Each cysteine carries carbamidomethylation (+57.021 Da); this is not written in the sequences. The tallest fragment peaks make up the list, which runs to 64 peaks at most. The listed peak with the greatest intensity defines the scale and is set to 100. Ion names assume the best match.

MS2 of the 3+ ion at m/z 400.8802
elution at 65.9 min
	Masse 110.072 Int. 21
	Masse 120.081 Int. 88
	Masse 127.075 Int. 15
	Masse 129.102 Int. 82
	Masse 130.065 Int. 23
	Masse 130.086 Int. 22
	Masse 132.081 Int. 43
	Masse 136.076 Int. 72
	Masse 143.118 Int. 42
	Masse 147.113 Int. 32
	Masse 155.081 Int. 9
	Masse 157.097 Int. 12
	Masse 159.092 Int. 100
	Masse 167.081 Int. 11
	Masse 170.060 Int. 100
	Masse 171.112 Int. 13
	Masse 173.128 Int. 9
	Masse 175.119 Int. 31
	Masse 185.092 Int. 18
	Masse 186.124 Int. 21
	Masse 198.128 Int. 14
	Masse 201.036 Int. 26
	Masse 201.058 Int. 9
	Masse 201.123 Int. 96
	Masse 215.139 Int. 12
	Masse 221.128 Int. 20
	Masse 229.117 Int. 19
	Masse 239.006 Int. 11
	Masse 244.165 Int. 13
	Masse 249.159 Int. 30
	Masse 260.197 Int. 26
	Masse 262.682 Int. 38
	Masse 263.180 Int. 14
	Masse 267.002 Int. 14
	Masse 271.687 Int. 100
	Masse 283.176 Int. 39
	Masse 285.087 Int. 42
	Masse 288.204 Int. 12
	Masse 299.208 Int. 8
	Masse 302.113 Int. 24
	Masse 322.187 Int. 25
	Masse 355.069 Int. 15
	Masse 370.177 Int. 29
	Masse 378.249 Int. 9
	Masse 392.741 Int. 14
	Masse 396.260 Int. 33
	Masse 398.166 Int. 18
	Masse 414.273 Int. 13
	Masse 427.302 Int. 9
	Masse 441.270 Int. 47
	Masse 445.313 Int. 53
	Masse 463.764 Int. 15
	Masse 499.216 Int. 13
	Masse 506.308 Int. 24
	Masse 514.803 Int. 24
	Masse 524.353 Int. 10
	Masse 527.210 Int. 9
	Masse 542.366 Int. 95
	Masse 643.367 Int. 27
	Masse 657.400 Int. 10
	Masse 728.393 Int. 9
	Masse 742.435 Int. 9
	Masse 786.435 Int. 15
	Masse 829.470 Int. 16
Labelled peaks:
147.113 → y1+
260.197 → y2+
445.313 → y4+
542.366 → y5+
271.687 → y5++
786.435 → y7+
302.113 → b2+
129.102 → y1-H2O+
130.086 → y1-NH3+
427.302 → y4-H2O+
283.176 → int PGK
299.208 → int GKL
396.260 → int PGKL
159.092 → imm. W
Shortlist:
* WDIEDPGKLK [0.99]
PTMs: none
Monoisotopic mass: 1199.6186 Da
Mass error: +0.1 ppm
Intensity explained: 34%
Order not shown by the fragments: W1-D2, E4-D5, G7-K8

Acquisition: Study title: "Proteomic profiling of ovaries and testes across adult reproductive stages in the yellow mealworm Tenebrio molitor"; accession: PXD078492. Taxonomy: Tenebrio molitor. The sample: material: ovary; time: 1 days post-eclosion. Peptides were generated by digestion with trypsin. These are HCD spectra acquired on Q Exactive HF.